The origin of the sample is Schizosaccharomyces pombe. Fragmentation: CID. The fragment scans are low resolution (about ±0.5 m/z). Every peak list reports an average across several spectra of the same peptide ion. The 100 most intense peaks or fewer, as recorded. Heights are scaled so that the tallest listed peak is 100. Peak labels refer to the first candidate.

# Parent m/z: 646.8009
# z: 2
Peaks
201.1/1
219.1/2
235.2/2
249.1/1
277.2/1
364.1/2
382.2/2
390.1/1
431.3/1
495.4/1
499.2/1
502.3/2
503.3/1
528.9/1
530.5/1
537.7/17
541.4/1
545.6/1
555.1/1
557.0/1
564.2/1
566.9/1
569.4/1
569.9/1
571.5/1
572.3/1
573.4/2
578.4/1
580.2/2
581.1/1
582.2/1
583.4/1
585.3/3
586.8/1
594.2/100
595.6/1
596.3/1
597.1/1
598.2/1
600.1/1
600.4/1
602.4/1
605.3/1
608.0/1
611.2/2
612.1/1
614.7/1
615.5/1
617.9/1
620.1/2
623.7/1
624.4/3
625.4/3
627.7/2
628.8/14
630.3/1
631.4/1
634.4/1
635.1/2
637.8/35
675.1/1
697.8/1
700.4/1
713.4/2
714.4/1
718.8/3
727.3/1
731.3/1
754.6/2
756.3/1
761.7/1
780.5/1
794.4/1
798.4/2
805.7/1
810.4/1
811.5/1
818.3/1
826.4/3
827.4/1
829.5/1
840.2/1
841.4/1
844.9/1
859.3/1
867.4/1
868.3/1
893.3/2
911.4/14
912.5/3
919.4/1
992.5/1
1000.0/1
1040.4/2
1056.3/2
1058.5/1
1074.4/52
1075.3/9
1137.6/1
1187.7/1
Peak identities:
219.1 → y2 +LS
911.4 → b7
1074.4 → b8 +Y
537.7 → b8²⁺
594.2 → b9²⁺ +L
364.1 → y3-H2O
624.4 → y5-H2O
893.3 → b7-H2O
1056.3 → b8-H2O
637.8 → precursor-H2O²⁺
912.5 → b7 M+1
1075.3 → b8 M+1
Interpretation: HPWDDFLYLS (prob. 0.99)
PTMs: none; Elemental formula: C63H81N13O17; Matched intensity: 70%; Bonds covered: 3 of 9; Protein: Probable ATP-citrate synthase subunit 1 (SPBC1703.07, Q9P7W3); Protein positions: 606-615; Stretches of unproven order: H1-L7